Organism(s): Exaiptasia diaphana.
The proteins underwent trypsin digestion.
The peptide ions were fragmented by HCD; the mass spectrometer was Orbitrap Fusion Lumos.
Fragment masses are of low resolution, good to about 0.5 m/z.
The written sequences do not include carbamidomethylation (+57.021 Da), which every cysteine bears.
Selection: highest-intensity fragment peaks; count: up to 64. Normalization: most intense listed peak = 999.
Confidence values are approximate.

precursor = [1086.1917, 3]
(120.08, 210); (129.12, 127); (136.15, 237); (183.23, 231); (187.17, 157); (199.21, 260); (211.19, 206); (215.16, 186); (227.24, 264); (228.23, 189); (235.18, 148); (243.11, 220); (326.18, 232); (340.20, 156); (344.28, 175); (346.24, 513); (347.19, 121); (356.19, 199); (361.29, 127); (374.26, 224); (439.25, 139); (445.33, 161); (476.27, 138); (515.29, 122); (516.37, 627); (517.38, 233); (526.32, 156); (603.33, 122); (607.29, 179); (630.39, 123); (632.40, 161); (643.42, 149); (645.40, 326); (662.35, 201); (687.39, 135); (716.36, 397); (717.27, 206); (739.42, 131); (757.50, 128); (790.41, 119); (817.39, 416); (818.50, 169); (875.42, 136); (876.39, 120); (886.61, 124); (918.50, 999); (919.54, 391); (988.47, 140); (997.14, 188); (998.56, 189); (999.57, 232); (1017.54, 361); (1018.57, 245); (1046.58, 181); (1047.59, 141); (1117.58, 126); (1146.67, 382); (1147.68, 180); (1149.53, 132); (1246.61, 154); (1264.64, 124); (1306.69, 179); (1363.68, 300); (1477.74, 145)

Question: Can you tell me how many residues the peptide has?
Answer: The peptide is 30 residues long.

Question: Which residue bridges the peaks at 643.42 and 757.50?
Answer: The observed gap, 114.08, agrees with the residue mass of asparagine (N), 114.04.

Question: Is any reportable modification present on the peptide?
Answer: No, none to report.

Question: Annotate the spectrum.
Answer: y3 at 346.24, y5 at 516.37, y6 at 645.40, y7 at 716.36, y8 at 817.39, y9 at 918.50, y10 at 1017.54, y11 at 1146.67, y12 at 1306.69, y13 at 1363.68, y14 at 1477.74, y19++ at 997.14, b2 at 243.11, b3 at 344.28, b6 at 643.42, b7 at 757.50, b10 at 1117.58, b11 at 1264.64, y10-H2O at 999.57, b3-H2O at 326.18, b4-H2O at 439.25, b5-H2O at 526.32, b11-H2O at 1246.61, a2 at 215.16, b7-H2O or y14++ at 739.42, immonium F at 120.08, immonium Y at 136.15, y5 isotope at 517.38, y7 isotope at 717.27, y8 isotope at 818.50, y9 isotope at 919.54, y10 isotope at 1018.57, y11 isotope at 1147.68

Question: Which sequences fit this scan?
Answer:
1) EITLSVNSCLFPLYAANGCEVTTAEGIGNR | very strong